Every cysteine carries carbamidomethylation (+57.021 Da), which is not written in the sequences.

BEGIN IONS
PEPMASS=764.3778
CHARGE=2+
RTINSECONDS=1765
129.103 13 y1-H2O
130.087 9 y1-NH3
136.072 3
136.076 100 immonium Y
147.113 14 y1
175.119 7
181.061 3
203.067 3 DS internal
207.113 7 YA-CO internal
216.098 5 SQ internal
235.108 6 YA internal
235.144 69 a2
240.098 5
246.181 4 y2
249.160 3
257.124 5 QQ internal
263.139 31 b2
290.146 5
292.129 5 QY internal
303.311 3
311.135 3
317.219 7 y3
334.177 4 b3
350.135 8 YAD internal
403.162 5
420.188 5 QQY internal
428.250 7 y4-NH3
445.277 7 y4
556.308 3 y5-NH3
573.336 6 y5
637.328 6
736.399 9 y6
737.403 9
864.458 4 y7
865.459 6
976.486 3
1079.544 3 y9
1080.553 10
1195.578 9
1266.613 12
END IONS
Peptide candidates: {"VYADSQQYQQAVK": 0.99}
Modifications: none; Theoretical neutral mass: 1526.7365 Da; Cleavages seen: 10 of 12; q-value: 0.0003; Protein: Periplakin (Ppl, Q9R269); Position in protein: 785-797; Residues whose order the peaks leave open: V1-Y2, S5-Q6

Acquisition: Derived from Mus musculus. Sample conditions: strain: C57BL/6J; material: isolated lung alveolar type 2 cells; genotype: wild type (WT/CreERT). Protease used: trypsin. Instrument: Q Exactive HF, HCD.